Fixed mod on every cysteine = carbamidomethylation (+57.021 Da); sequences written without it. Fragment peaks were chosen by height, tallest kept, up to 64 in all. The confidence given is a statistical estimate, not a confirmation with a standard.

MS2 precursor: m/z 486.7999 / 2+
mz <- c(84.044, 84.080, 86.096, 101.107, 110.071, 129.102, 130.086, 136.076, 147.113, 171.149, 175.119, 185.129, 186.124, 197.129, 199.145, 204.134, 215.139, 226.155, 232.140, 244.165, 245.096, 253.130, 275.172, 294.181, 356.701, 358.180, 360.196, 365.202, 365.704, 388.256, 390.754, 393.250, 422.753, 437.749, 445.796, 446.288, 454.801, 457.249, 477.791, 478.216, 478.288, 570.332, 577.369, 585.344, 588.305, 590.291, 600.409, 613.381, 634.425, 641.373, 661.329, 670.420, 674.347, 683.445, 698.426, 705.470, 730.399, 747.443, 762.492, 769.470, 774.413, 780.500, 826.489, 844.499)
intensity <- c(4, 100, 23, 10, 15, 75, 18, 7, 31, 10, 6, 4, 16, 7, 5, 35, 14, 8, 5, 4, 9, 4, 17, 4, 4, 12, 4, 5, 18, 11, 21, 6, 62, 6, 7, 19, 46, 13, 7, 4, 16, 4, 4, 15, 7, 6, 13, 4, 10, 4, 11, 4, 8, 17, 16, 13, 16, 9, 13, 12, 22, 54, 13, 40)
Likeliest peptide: KPM[+15.9949]IVLAGK (firm)
Modified residues: oxidation on M3 | Mass error: +1.5 ppm | Cleavages seen: 8 of 8 | From protein: aconitate hydratase (TGME49_226730, A0A125YJV5) | Organism: Toxoplasma gondii | Precursor neutral mass: 971.585 Da | Order taken from the database: none
Ion assignments:
mz,ion
84.08,imm K-NH3
86.10,imm L/I
101.11,a1
129.10,y1-H2O
130.09,y1-NH3
147.11,y1
186.12,y2-H2O
204.13,y2
226.16,b2
244.17,y5 2+
275.17,y3
358.18,internal-PM[+15.9949]I
360.20,internal-M[+15.9949]IV
388.26,y4
390.75,y8-CH4SO 2+
422.75,y8 2+
454.80,parent-CH4SO 2+
457.25,internal-PM[+15.9949]IV
477.79,parent-H2O 2+
478.29,parent-NH3 2+
570.33,internal-PM[+15.9949]IVL
585.34,b5
600.41,y6
641.37,internal-PM[+15.9949]IVLA
683.45,y7-CH4SO
698.43,b6
705.47,b7-CH4SO
747.44,y7
762.49,b8-CH4SO
769.47,b7
780.50,y8-CH4SO
826.49,b8
844.50,y8

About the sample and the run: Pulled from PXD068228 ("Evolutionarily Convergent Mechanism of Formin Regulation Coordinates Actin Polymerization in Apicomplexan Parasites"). Source species: Toxoplasma gondii ME49. Recorded for this sample: strain: ME49; extract: in-gel tryptic digest. Digestion was done with trypsin. The instrument was Orbitrap Eclipse.